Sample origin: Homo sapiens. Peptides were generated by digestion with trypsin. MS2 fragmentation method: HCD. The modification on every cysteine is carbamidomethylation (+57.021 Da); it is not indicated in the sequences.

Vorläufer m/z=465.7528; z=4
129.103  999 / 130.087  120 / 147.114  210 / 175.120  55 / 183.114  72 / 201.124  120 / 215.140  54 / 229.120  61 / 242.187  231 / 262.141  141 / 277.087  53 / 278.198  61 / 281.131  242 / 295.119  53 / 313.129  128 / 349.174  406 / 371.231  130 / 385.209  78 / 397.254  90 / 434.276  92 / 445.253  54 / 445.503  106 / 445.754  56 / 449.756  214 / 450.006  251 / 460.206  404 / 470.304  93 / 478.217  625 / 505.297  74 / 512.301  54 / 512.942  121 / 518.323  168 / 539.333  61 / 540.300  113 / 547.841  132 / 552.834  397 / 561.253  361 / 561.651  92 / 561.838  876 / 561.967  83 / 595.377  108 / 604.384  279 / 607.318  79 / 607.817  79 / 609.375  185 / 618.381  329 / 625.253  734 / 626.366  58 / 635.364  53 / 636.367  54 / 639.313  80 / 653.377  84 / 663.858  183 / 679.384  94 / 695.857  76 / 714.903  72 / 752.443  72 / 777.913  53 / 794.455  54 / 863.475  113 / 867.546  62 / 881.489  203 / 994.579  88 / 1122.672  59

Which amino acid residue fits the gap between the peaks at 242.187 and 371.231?
The residue matching the gap of 129.044 is glutamate (E), residue mass 129.043.

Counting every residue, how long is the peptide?
16 residues in total.

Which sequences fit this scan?
LKEVLQRPASIM[Oxidation]ESDK (0.99)

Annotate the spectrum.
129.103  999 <y1-H2O> / 130.087  120 <y1-NH3> / 147.114  210 <y1> / 175.120  55 <n/a> / 183.114  72 <int(SI-H2O)> / 201.124  120 <int(SI)> / 215.140  54 <n/a> / 229.120  61 <int(EV)> / 242.187  231 <b2> / 262.141  141 <y2> / 277.087  53 <int(M[Oxidation]E)> / 278.198  61 <n/a> / 281.131  242 <y5-CH4SO++> / 295.119  53 <n/a> / 313.129  128 <y5++> / 349.174  406 <y3> / 371.231  130 <b3> / 385.209  78 <n/a> / 397.254  90 <n/a> / 434.276  92 <b7++> / 445.253  54 <n/a> / 445.503  106 <n/a> / 445.754  56 <n/a> / 449.756  214 <precursor-CH4SO++++> / 450.006  251 <precursor-CH4SO++++ iso1> / 460.206  404 <y4-H2O> / 470.304  93 <b4> / 478.217  625 <y4> / 505.297  74 <n/a> / 512.301  54 <n/a> / 512.942  121 <n/a> / 518.323  168 <b9++> / 539.333  61 <n/a> / 540.300  113 <n/a> / 547.841  132 <n/a> / 552.834  397 <b10-H2O++> / 561.253  361 <y5-CH4SO> / 561.651  92 <n/a> / 561.838  876 <b10++> / 561.967  83 <n/a> / 595.377  108 <n/a> / 604.384  279 <n/a> / 607.318  79 <y11-CH4SO++> / 607.817  79 <y11-CH4SO++ iso1> / 609.375  185 <b11-H2O++> / 618.381  329 <b11++> / 625.253  734 <y5> / 626.366  58 <n/a> / 635.364  53 <n/a> / 636.367  54 <n/a> / 639.313  80 <y11++> / 653.377  84 <n/a> / 663.858  183 <y12-CH4SO++> / 679.384  94 <n/a> / 695.857  76 <y12++> / 714.903  72 <n/a> / 752.443  72 <n/a> / 777.913  53 <n/a> / 794.455  54 <n/a> / 863.475  113 <n/a> / 867.546  62 <b7> / 881.489  203 <n/a> / 994.579  88 <n/a> / 1122.672  59 <b10>

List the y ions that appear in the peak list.
y1, y2, y3, y4, y5, y11 and y12.

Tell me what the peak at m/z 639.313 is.
m/z 639.313, ion y11++, the last 11 residues (QRPASIMESDK), charge 2+.

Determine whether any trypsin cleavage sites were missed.
1 altogether: after K2.